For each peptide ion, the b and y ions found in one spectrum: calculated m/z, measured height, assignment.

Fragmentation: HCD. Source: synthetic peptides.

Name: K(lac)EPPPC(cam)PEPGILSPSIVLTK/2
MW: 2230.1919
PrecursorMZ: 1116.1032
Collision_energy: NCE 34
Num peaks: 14
147.113 43 y1+
248.160 87 y2+
330.166 33 b2+
361.245 83 y3+
427.219 33 b3+
460.313 43 y4+
612.882 11 y12++
757.482 68 y7+
844.514 28 y8+
957.598 29 y9+
1127.703 11 y11+
1224.756 100 y12+
1387.693 12 b12+
1450.852 78 y14+

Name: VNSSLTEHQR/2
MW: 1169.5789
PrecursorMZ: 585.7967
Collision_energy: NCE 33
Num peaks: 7
175.119 23 y1+
214.119 100 b2+
301.151 2 b3+
303.178 21 y2+
388.183 2 b4+
440.236 48 y3+
569.279 42 y4+

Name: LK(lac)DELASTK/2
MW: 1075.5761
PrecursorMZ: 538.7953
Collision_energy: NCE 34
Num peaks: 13
147.113 17 y1+
248.160 11 y2+
314.207 18 b2+
335.193 22 y3+
406.230 16 y4+
429.234 6 b3+
482.253 14 y8++
519.314 12 y5+
558.277 6 b4+
648.356 16 y6+
671.361 1 b5+
763.383 100 y7+
963.499 50 y8+

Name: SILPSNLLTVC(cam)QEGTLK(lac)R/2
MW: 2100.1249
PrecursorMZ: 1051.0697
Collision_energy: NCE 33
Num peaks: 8
175.119 84 y1+
201.123 100 b2+
314.207 20 b3+
375.235 15 y2+
488.319 13 y3+
646.388 47 y5+
775.431 16 y6+
903.489 16 y7+

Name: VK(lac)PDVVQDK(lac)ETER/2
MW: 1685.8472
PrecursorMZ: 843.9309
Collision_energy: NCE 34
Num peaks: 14
175.119 18 y1+
300.192 21 b2+
405.209 3 y3+
512.271 4 b4+
534.252 4 y4+
538.765 4 y8++
694.339 12 y11++
734.368 12 y5+
849.395 10 y6+
977.453 22 y7+
1076.522 61 y8+
1175.590 15 y9+
1290.617 8 y10+
1387.670 100 y11+